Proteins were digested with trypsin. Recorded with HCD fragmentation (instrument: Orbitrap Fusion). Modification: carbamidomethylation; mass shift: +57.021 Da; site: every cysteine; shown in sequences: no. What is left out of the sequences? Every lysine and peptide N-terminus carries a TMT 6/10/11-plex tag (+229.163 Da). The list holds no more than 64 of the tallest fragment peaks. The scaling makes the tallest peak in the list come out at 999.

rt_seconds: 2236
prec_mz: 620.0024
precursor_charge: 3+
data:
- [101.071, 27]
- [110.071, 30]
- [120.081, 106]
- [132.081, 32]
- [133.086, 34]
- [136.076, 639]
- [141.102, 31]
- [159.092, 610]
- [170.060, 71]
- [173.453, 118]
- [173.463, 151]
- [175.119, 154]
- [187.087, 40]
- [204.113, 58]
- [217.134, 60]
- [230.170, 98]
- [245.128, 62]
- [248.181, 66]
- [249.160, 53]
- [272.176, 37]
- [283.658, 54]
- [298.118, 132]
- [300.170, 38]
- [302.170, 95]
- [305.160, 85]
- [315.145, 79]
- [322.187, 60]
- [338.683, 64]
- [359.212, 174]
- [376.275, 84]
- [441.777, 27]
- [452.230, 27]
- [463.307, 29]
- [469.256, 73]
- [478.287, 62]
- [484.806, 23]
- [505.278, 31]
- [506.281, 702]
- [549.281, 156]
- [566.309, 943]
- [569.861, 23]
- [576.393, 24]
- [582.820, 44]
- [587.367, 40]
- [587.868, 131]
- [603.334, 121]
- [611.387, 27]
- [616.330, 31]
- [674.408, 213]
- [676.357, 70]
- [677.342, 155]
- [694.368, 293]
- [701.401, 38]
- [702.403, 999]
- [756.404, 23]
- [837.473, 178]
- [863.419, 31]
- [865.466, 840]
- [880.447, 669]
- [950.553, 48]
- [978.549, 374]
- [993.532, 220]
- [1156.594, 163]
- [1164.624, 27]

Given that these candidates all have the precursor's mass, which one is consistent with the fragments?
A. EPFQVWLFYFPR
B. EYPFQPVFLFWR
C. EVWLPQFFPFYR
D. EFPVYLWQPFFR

EFPVYLWQPFFR, option D. Matched b and y ions stand at 4 for A, 2 for B, 2 for C and 16 for D.

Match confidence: very high, 99%
Identified fragments: 175.119 [y1 +R]; 322.187 [y2 +F]; 469.256 [y3 +F]; 566.309 [y4 +P]; 283.658 [y4++]; 694.368 [y5 +Q]; 880.447 [y6 +W]; 993.532 [y7 +L]; 1156.594 [y8 +Y]; 359.212 [b1 +E]; 506.281 [b2 +F]; 603.334 [b3 +P]; 702.403 [b4 +V]; 865.466 [b5 +Y]; 978.549 [b6 +L]; 1164.624 [b7 +W]; 305.160 [y2-NH3]; 452.230 [y3-NH3]; 549.281 [y4-NH3]; 677.342 [y5-NH3]; 863.419 [y6-NH3]; 478.287 [a2]; 674.408 [a4]; 837.473 [a5]; 950.553 [a6]; 217.134 [internal FP-CO]; 245.128 [internal FP]; 272.176 [internal LW-CO]; 300.170 [internal LW]; 315.145 [internal WQ]; 101.071 [Imm-Q]; 120.081 [Imm-F]; 136.076 [Imm-Y]; 159.092 [Imm-W]; 230.170 [cleaved tag]